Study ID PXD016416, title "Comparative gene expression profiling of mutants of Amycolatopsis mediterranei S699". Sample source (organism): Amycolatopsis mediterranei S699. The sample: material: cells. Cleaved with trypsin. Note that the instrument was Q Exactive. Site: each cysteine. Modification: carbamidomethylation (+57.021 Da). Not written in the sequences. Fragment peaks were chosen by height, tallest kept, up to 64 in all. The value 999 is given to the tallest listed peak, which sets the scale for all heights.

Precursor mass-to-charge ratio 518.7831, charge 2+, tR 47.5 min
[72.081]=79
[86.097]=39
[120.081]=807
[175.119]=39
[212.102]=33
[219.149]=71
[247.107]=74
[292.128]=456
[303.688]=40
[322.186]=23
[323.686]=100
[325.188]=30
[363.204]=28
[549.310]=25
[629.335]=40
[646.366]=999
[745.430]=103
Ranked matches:
- SGFVPNIFR | confident, 99%
Theoretical neutral mass: 1035.5502 Da
Matched intensity: 93%
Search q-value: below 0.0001
Protein: Carboxymuconolactone decarboxylase (RAM_47395, A0A9R0P8C4)
Organism: Amycolatopsis mediterranei
Annotation:
y1	175.119
y2	322.186
y4	549.310
y5	646.366
y5(2+)	323.686
y6	745.430
b3	292.128
y5-NH3	629.335
PN internal	212.102
PNI internal	325.188
imm(V)	72.081
imm(L/I)	86.097
imm(F)	120.081